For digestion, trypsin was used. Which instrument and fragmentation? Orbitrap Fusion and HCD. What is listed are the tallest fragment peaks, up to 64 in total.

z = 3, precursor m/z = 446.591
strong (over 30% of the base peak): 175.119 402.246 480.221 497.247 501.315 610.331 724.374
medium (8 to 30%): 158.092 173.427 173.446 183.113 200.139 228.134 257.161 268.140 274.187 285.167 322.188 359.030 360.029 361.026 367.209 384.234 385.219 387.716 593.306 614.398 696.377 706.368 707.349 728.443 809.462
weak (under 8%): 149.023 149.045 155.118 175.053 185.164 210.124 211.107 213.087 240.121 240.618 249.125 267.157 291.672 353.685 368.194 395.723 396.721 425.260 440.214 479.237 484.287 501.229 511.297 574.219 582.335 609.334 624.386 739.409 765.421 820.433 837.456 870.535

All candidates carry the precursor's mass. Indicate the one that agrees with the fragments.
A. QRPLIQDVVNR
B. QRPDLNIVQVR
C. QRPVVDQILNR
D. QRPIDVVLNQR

Candidate B: QRPDLNIVQVR. Series b and y, matched ions: 3 for A, 13 for B, 4 for C and 5 for D.

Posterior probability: 90%
Peak labels: 158.092 = y1-NH3+, 175.119 = y1+, 200.139 = int(LN-CO), 213.087 = int(PD), 228.134 = int(LN), 240.121 = b4-H2O++, 249.125 = b4++, 257.161 = y2-NH3+, 267.157 = b2-H2O+, 268.140 = b2-NH3+, 274.187 = y2+, 285.167 = b2+, 353.685 = b6-H2O++, 384.234 = y3-H2O+, 385.219 = y3-NH3+, 402.246 = y3+, 440.214 = int(PDLN), 479.237 = b4-H2O+, 480.221 = b4-NH3+, 484.287 = y4-NH3+, 497.247 = b4+, 501.315 = y4+, 582.335 = b10++, 593.306 = b5-NH3+, 610.331 = b5+, 614.398 = y5+, 696.377 = a6+, 706.368 = b6-H2O+, 707.349 = b6-NH3+, 724.374 = b6+, 728.443 = y6+, 809.462 = a7+, 820.433 = b7-NH3+, 837.456 = b7+